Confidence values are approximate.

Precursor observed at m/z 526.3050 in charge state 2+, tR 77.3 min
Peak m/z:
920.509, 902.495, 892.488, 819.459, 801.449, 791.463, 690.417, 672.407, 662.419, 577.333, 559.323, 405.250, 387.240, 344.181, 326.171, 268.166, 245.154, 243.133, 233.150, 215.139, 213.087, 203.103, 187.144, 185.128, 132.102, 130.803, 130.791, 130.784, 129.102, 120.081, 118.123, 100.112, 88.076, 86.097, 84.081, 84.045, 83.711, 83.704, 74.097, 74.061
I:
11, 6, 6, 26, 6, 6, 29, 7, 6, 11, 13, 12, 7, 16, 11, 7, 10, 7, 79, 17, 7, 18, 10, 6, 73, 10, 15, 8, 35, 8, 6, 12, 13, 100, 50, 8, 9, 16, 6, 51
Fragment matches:
74.061 → imm T
84.045 → imm E-H2O
84.081 → imm K-NH3
86.097 → imm L/I
132.102 → y_1
185.128 → int LA
215.139 → y_2-H2O
233.150 → y_2
243.133 → int LE
344.181 → y_3-H2O
387.240 → b_3-H2O
405.250 → b_3
559.323 → b_5-H2O
577.333 → b_5
662.419 → a_6
672.407 → b_6-H2O
690.417 → b_6
791.463 → a_7
801.449 → b_7-H2O
819.459 → b_7
902.495 → b_8-H2O
920.509 → b_8
Shortlist:
1) KYLATLETL	0.99
Elemental formula: C49H82N10O15
Share of listed intensity explained: 73%
Protein: Tyrosine-protein kinase JAK1 (JAK1, P23458)
Neutral mass: 1050.595 Da
Stretches of unproven order: K1-L3, A4-T5

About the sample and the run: The sample was prepared from Homo sapiens. About 98 million thawed leukemic blasts were snap-frozen. MHC class I peptides were immunopurified and analysed by label-free LC-MS/MS on a Q Exactive HF, mostly in two technical replicates per sample. Conditions of this sample: material: leukemic blasts; clinical group: acute myeloid leukemia; extract: MHC class I peptides. Keep in mind that nobody digested this sample with a protease before measuring it. MS used: Q Exactive HF.